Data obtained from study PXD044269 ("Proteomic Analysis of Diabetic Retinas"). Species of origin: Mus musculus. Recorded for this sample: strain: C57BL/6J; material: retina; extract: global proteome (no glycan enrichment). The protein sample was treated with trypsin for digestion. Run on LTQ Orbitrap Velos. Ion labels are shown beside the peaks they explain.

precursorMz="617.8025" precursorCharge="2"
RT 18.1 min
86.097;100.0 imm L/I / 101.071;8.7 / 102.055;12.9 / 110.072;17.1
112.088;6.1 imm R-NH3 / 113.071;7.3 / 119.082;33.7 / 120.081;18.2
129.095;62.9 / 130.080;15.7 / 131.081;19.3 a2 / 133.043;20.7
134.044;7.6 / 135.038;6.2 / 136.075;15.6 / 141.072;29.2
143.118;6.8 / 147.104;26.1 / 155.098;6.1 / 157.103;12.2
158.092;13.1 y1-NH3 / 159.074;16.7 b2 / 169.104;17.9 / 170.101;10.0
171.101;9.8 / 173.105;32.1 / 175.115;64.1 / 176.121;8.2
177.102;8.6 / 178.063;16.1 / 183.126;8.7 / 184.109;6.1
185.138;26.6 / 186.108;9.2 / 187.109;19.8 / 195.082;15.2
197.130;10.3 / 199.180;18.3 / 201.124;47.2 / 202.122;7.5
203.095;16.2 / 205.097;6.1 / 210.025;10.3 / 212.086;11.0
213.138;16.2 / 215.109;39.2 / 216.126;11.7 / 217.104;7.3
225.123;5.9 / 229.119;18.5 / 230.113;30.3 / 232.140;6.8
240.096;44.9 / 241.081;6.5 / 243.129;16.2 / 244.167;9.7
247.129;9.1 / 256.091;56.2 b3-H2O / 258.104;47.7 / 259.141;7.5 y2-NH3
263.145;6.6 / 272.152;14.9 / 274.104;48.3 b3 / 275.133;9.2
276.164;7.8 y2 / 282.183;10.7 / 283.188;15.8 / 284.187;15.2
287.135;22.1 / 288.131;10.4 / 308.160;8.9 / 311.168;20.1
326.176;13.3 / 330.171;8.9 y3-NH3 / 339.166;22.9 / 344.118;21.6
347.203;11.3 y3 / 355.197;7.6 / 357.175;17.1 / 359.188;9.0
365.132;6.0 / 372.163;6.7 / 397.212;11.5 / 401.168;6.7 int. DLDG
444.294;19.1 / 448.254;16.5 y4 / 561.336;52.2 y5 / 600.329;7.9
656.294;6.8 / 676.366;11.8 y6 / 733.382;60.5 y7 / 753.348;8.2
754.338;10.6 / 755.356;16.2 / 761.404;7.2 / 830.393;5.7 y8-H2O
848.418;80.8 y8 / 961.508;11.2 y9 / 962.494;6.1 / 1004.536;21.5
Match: ASDLDGDLTATR
Probability correct: 0.99
Elemental formula: C49H83N15O22
Error: +5.5 ppm
Matched intensity: 29%
Observed mass: 1233.590 Da